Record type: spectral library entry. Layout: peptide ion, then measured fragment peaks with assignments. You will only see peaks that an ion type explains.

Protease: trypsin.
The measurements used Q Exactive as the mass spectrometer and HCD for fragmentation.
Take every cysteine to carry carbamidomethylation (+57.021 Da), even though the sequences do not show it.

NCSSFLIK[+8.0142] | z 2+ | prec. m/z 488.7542
mz: 120.081, h: 1000, ion: Imm-F
mz: 155.127, h: 790, ion: y1
mz: 137.117, h: 714, ion: y1-18
mz: 702.435, h: 455, ion: y6
mz: 268.212, h: 437, ion: y2
mz: 615.396, h: 284, ion: y5
mz: 275.082, h: 278, ion: b2
mz: 381.296, h: 201, ion: y3
mz: 528.363, h: 173, ion: y4
mz: 862.455, h: 102, ion: y7
mz: 133.044, h: 94, ion: Imm-C(cam)
Confidence: 99%